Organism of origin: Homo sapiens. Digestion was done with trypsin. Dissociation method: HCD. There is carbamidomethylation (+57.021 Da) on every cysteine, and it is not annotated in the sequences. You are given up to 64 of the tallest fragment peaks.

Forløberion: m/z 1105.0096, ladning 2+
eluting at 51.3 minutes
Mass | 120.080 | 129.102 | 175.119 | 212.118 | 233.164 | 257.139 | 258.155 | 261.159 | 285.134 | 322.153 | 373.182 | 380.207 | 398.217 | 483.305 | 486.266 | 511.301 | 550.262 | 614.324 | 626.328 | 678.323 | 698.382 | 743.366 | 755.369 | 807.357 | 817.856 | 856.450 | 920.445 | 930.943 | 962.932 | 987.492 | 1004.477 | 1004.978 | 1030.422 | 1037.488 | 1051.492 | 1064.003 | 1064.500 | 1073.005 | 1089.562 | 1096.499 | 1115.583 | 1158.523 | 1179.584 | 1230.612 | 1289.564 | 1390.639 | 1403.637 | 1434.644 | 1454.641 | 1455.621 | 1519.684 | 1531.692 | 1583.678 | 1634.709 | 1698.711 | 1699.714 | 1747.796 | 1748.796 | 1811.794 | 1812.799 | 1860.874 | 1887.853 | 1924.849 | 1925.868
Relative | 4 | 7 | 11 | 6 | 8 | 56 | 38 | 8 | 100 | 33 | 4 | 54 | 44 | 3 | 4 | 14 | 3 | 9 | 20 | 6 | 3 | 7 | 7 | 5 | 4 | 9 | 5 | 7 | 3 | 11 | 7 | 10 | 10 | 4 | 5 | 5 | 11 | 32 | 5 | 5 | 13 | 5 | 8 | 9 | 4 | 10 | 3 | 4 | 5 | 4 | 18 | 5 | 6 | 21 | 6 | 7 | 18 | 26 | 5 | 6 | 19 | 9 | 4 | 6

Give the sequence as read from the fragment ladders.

The precursor, m/z 1105.0096 with charge state 2+, has neutral mass 2208.005 Da.

The y ladder begins at 19.018 (water plus a proton) and is read from the C-terminus:
y1 175.119: +156.101 = R
y2 322.153: +147.034 = M(+15.99)
y4 550.262: +228.109 = possibly D + L/I, or E + V, or M + P
y5 678.323: +128.061 = Q
y6 807.357: +129.034 = E
y7 920.445: +113.088 = L/I
y8 1051.492: +131.047 = M
y9 1179.584: +128.092 = K
y11 1454.641: +275.057 = possibly C(+57.02) + D
y12 1583.678: +129.037 = E
y13 1698.711: +115.033 = D
y14 1811.794: +113.083 = L/I
How far from the last y ion to MH+? 397.22 = residues left unassigned

The b series goes from the N-terminus, and its starting value is a proton (1.007):
b2 285.134: +284.127 = possibly F + H
b3 398.217: +113.083 = L/I
b4 511.301: +113.084 = L/I
b5 626.328: +115.027 = D
b6 755.369: +129.041 = E
b8 1030.422: +275.053 = possibly C(+57.02) + D
b9 1158.523: +128.101 = K
b10 1289.564: +131.041 = M
b12 1531.692: +242.128 = possibly E + L/I, or K + N
b? 1887.853: +356.161 = residues left unassigned
MH+ minus water minus the last b ion: 303.15 = possibly M(+15.99) + R

These steps get as far as [284.127]LLDE[275.053]KMLEQ[228.109]M[Oxidation]R, leaving the gaps open. L is written for L/I.

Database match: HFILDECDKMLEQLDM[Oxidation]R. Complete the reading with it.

HF weighs 284.127, for the gap of 284.127.
C[Carbamidomethyl]D weighs 275.058, for the gap of 275.053.
LD weighs 228.111, for the gap of 228.109.
Total: 2208.001 Da calculated, 2208.005 Da from the precursor.

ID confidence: 99%
Identified fragments: immonium F 120.080; y1+ 175.119; internal-FI-CO 233.164; a2+ 257.139; y2-CH4SO+ 258.155; internal-FI 261.159; b2+ 285.134; y2+ 322.153; y3-CH4SO+ 373.182; b3-H2O+ 380.207; b3+ 398.217; a4+ 483.305; y4-CH4SO+ 486.266; b4+ 511.301; y4+ 550.262; y5-CH4SO+ 614.324; b5+ 626.328; y5+ 678.323; y6-CH4SO+ 743.366; b6+ 755.369; y6+ 807.357; y7-CH4SO+ 856.450; y7+ 920.445; y15-CH4SO++ 930.943; y15++ 962.932; y8-CH4SO+ 987.492; b8+ 1030.422; y8+ 1051.492; precursor-CH4SO++ 1073.005; precursor-NH3++ 1096.499; y9-CH4SO+ 1115.583; b9+ 1158.523; y9+ 1179.584; y10-CH4SO+ 1230.612; b10+ 1289.564; y11-CH4SO+ 1390.639; y11+ 1454.641; y12-CH4SO+ 1519.684; b12+ 1531.692; y12+ 1583.678; y13-CH4SO+ 1634.709; y13+ 1698.711; y13+ M+1 1699.714; y14-CH4SO+ 1747.796; y14-CH4SO+ M+1 1748.796; y14+ 1811.794; y14+ M+1 1812.799; y15-CH4SO+ 1860.874; b15+ 1887.853